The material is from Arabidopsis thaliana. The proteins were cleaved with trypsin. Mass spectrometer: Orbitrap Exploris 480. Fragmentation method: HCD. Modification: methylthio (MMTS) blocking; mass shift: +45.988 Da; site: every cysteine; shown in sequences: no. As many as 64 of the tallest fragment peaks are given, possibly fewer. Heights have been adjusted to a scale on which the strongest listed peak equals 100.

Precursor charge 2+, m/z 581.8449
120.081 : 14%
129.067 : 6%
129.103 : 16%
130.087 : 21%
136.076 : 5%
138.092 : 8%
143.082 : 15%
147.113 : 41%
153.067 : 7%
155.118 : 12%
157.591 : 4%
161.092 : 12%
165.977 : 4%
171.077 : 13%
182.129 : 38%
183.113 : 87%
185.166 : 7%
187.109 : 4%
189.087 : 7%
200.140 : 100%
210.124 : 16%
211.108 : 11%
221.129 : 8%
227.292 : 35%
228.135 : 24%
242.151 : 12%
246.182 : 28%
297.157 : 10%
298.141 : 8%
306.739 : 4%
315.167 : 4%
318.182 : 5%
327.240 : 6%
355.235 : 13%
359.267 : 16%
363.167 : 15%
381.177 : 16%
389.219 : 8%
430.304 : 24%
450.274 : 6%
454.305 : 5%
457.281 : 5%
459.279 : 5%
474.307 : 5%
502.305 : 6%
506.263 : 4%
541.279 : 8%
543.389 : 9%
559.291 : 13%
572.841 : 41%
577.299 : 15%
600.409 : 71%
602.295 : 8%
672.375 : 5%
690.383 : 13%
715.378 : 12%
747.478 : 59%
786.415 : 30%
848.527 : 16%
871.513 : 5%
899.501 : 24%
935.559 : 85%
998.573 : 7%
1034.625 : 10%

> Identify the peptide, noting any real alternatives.
QVSTFGLALVK, probability 0.99

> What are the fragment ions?
| m/z | ion |
|---|---|
| 120.081 | Imm-F |
| 129.103 | y(1)-H2O |
| 130.087 | y(1)-NH3 |
| 147.113 | y(1) |
| 161.092 | internal ST-CO |
| 171.077 | internal ST-H2O |
| 187.109 | internal VS |
| 189.087 | internal ST |
| 200.140 | a(2) |
| 210.124 | b(2)-H2O |
| 211.108 | b(2)-NH3 |
| 228.135 | b(2) |
| 242.151 | internal GLA |
| 246.182 | y(2) |
| 297.157 | b(3)-H2O |
| 298.141 | b(3)-NH3 |
| 315.167 | b(3) |
| 318.182 | internal FGL |
| 355.235 | internal GLAL |
| 359.267 | y(3) |
| 389.219 | internal FGLA |
| 430.304 | y(4) |
| 459.279 | y(9)-H2O^2+ |
| 543.389 | y(5) |
| 572.841 | prec-H2O^2+ |
| 600.409 | y(6) |
| 602.295 | b(6)-H2O |
| 715.378 | b(7)-H2O |
| 747.478 | y(7) |
| 786.415 | b(8)-H2O |
| 848.527 | y(8) |
| 899.501 | b(9)-H2O |
| 935.559 | y(9) |
| 998.573 | b(10)-H2O |
| 1034.625 | y(10) |

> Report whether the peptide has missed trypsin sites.
None.

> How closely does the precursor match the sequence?
With a calculated m/z of 581.8452, the error comes to -0.4 ppm.